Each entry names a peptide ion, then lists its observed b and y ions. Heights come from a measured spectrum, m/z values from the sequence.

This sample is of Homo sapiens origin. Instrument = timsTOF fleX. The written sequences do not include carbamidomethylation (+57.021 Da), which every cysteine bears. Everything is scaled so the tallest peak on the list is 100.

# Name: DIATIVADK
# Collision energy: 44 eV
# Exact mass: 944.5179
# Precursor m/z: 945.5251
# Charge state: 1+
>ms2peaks
333.177 = 38 <y3>
401.203 = 52 <b4>
432.245 = 32 <y4>
514.287 = 23 <b5>
545.329 = 30 <y5>
613.356 = 30 <b6>
646.377 = 100 <y6>
830.498 = 38 <y8>
$$$$

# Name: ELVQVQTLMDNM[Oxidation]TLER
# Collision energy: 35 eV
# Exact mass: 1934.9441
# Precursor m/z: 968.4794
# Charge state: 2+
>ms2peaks
470.261 = 38 <b4>
518.293 = 34 <y4>
569.329 = 50 <b5>
665.329 = 52 <y5>
697.388 = 37 <b6>
798.436 = 100 <b7>
894.399 = 70 <y7>
911.520 = 36 <b8>
1025.439 = 10 <y8>
1042.560 = 37 <b9>
1239.571 = 9 <y10>
1367.629 = 48 <y11>
$$$$

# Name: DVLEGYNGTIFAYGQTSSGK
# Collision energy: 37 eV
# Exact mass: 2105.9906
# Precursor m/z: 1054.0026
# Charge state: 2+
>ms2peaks
291.166 = 54 <y3>
378.198 = 78 <y4>
457.229 = 54 <b4>
479.246 = 64 <y5>
607.305 = 89 <y6>
664.326 = 39 <y7>
677.314 = 68 <b6>
791.357 = 43 <b7>
827.389 = 49 <y8>
898.427 = 33 <y9>
949.426 = 61 <b9>
1045.495 = 100 <y10>
1062.510 = 52 <b10>
1158.579 = 28 <y11>
1209.579 = 21 <b11>
1259.627 = 24 <y12>
1280.616 = 56 <b12>
1430.691 = 29 <y14>
1628.759 = 26 <b15>
1650.776 = 26 <y16>
$$$$

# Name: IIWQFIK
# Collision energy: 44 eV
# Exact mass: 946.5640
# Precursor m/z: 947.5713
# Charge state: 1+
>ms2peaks
227.175 = 32 <b2>
407.265 = 53 <y3>
413.255 = 55 <b3>
535.324 = 75 <y4>
541.313 = 48 <b4>
688.382 = 66 <b5>
721.403 = 100 <y5>
801.466 = 46 <b6>
834.487 = 82 <y6>
$$$$

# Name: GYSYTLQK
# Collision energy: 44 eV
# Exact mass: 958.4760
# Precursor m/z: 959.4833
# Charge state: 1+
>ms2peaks
308.124 = 60 <b3>
388.255 = 100 <y3>
572.235 = 79 <b5>
652.366 = 88 <y5>
685.319 = 48 <b6>
739.398 = 82 <y6>
813.378 = 74 <b7>
$$$$

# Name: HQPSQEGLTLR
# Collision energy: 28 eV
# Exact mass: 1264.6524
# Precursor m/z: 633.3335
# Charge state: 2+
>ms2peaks
266.125 = 39 <b2>
559.356 = 29 <y5>
707.311 = 73 <b6>
903.489 = 23 <y8>
1000.542 = 100 <y9>
1128.601 = 76 <y10>
$$$$

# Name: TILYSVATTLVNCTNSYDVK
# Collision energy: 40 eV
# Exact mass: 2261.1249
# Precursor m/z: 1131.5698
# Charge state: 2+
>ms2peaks
328.223 = 55 <b3>
361.208 = 37 <y3>
524.271 = 53 <y4>
578.318 = 26 <b5>
611.304 = 51 <y5>
677.387 = 32 <b6>
725.346 = 100 <y6>
748.424 = 30 <b7>
826.394 = 25 <y7>
849.472 = 66 <b8>
950.519 = 41 <b9>
986.425 = 20 <y8>
1063.603 = 42 <b10>
1100.468 = 30 <y9>
1162.672 = 36 <b11>
1199.536 = 48 <y10>
1312.620 = 46 <y11>
1413.668 = 14 <y12>
1436.745 = 17 <b13>
1514.716 = 17 <y13>
1537.793 = 23 <b14>
1585.753 = 8 <y14>
$$$$

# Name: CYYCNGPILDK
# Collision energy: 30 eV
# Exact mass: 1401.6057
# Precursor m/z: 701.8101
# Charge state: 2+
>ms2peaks
262.140 = 65 <y2>
324.101 = 47 <b2>
375.224 = 56 <y3>
487.165 = 93 <b3>
488.308 = 33 <y4>
585.361 = 42 <y5>
642.382 = 52 <y6>
647.195 = 36 <b4>
756.425 = 100 <y7>
761.238 = 42 <b5>
818.260 = 30 <b6>
915.312 = 31 <b7>
916.456 = 77 <y8>
1028.396 = 7 <b8>
1079.519 = 53 <y9>
1141.480 = 13 <b9>
1242.582 = 14 <y10>
1256.507 = 57 <b10>
$$$$

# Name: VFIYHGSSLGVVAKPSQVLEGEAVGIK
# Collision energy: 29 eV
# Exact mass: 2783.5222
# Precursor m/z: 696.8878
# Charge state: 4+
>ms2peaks
317.218 = 15 <y3>
359.190 = 33 <b6(2+)>
401.719 = 3 <y8(2+)>
416.287 = 21 <y4>
458.261 = 29 <y9(2+)>
487.324 = 24 <y5>
507.795 = 43 <y10(2+)>
531.274 = 35 <b10(2+)>
580.809 = 34 <b11(2+)>
616.366 = 25 <y6>
630.343 = 33 <b12(2+)>
663.867 = 14 <y13(2+)>
665.861 = 28 <b13(2+)>
673.388 = 80 <y7>
727.914 = 34 <y14(2+)>
763.433 = 33 <y15(2+)>
802.430 = 100 <y8>
804.404 = 30 <b7>
812.967 = 37 <y16(2+)>
862.501 = 24 <y17(2+)>
885.981 = 22 <b17(2+)>
891.012 = 33 <y18(2+)>
891.436 = 7 <b8>
915.515 = 14 <y9>
935.515 = 45 <b18(2+)>
992.057 = 24 <b19(2+)>
1004.520 = 12 <b9>
1014.583 = 13 <y10>
1056.578 = 17 <b20(2+)>
1061.542 = 8 <b10>
1085.089 = 15 <b21(2+)>
1149.610 = 4 <b22(2+)>
1160.610 = 19 <b11>
1185.129 = 16 <b23(2+)>
1259.678 = 20 <b12>
1326.726 = 24 <y13>
1330.715 = 15 <b13>
$$$$

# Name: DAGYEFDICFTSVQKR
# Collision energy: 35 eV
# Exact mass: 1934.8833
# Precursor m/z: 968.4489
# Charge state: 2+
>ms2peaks
407.156 = 100 <b4>
617.373 = 80 <y5>
718.421 = 12 <y6>
798.294 = 68 <b7>
865.489 = 57 <y7>
1253.631 = 14 <y10>
$$$$

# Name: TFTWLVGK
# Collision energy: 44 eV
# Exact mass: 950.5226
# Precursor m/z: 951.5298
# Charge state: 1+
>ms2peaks
303.203 = 100 <y3>
416.287 = 50 <y4>
536.250 = 81 <b4>
602.366 = 12 <y5>
649.334 = 97 <b5>
703.414 = 48 <y6>
748.403 = 64 <b6>
805.424 = 31 <b7>
$$$$

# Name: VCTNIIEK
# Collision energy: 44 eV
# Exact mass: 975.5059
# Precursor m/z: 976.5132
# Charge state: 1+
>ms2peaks
361.154 = 31 <b3>
389.239 = 81 <y3>
475.197 = 100 <b4>
588.281 = 90 <b5>
616.366 = 12 <y5>
701.365 = 100 <b6>
717.414 = 93 <y6>
877.445 = 26 <y7>
$$$$

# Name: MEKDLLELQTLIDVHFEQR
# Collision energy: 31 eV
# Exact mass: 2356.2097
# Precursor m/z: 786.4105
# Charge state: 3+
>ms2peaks
358.677 = 70 <y5(2+)>
504.212 = 25 <b4>
578.809 = 40 <y9(2+)>
579.289 = 49 <y4>
617.296 = 53 <b5>
657.852 = 56 <b11(2+)>
693.362 = 63 <y11(2+)>
716.347 = 57 <y5>
730.380 = 88 <b6>
749.904 = 62 <y12(2+)>
814.426 = 73 <y13(2+)>
815.416 = 37 <y6>
821.442 = 18 <b14(2+)>
870.968 = 100 <y14(2+)>
930.443 = 55 <y7>
985.023 = 50 <y16(2+)>
1043.527 = 53 <y8>
1100.566 = 17 <b9>
1113.592 = 34 <y18(2+)>
1314.697 = 34 <b11>
$$$$

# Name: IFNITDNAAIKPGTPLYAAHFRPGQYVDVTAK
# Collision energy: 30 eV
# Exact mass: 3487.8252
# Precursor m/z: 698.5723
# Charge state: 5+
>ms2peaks
261.160 = 58 <b2>
375.203 = 58 <b3>
589.334 = 54 <b5>
704.361 = 32 <b6>
759.397 = 42 <y13(2+)>
777.420 = 84 <b15(2+)>
794.915 = 80 <y14(2+)>
795.425 = 100 <y7>
830.434 = 50 <y15(2+)>
889.441 = 52 <b8>
911.965 = 69 <y16(2+)>
1077.557 = 34 <y10>
1144.595 = 77 <y21(2+)>
$$$$